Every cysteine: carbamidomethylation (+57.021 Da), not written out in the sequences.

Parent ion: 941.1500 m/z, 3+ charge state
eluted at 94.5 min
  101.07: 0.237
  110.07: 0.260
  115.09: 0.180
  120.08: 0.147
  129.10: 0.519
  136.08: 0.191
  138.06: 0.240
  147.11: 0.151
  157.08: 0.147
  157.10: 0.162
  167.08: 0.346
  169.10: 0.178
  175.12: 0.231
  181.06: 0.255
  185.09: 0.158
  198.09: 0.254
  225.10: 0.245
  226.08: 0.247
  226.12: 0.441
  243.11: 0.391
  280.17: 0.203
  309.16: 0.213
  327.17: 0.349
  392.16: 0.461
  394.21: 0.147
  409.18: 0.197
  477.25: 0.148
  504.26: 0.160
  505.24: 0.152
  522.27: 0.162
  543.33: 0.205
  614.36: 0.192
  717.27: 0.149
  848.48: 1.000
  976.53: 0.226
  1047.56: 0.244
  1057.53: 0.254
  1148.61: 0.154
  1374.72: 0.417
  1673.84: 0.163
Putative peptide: QNPSLPAPQ[Deamidated]TLAGGNPETAQPHAGTLPR
Assignment confidence: 45%
Competing matches: QNPSLPAPQTLAGGNPETAQPHAGTLPR at M+1 (35%); QNPSLPAPQTLAGGN[Deamidated]PETAQPHAGTLPR (10%)
Organism: Homo sapiens
Observed mass: 2820.428 Da
Marked peaks under the best match: y1 +R 175.12 | y5 543.33 | y6 +A 614.36 | y8 +PH 848.48 | y9 +Q 976.53 | y10 +A 1047.56 | y13 +PET 1374.72 | y21++ 1057.53 | b2 +QN 243.11 | b11 1148.61 | b17 1673.84 | b2-H2O 225.10 | b2-NH3 226.08 | b4-H2O 409.18 | b5-H2O 522.27 | a1 101.07 | internal PS-CO 157.10 | internal PS-H2O 167.08 | internal PA 169.10 | internal PS 185.09 | internal QP 226.12 | imm. H 110.07

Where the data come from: Sample: Homo sapiens. Conditions of this sample: material: peripheral blood mononuclear cells; treatment: untreated control; extract: nuclear proteins; method: Q Exactive LC-MS/MS. The protease here was trypsin. For these spectra the fragmentation method was HCD.